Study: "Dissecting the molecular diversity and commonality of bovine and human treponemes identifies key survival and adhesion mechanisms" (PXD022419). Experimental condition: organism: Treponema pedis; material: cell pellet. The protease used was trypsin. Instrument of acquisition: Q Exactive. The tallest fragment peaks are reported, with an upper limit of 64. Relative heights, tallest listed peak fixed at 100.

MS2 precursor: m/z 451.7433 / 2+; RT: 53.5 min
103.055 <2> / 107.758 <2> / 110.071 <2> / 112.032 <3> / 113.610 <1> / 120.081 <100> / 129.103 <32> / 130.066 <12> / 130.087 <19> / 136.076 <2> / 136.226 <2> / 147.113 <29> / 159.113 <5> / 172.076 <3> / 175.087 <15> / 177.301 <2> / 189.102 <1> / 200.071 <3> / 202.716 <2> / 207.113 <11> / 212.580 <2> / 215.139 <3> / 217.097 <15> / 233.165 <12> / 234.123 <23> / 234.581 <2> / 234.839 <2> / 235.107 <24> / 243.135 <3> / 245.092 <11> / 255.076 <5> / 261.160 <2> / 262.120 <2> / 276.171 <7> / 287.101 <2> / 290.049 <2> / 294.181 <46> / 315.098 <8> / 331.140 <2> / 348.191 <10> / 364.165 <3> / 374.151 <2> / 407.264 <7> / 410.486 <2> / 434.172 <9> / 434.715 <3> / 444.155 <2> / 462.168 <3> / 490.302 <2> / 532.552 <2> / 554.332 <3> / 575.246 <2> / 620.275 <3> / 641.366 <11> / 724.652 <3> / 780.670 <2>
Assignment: NFSFIFK
Assignment confidence: 99%
Other possibilities: none
Share of listed intensity explained: 75%
Assigned peaks: {"120.081": "imm. F", "129.103": "y1-H2O", "130.087": "y1-NH3", "147.113": "y1", "207.113": "int. FS-CO", "217.097": "int. FS-H2O", "233.165": "int. FI-CO", "234.123": "a2", "235.107": "int. FS", "245.092": "b2-NH3", "261.160": "int. FI", "262.120": "b2", "276.171": "y2-H2O", "294.181": "y2", "331.140": "b3-H2O", "348.191": "int. SFI", "407.264": "y3", "554.332": "y4", "641.366": "y5"}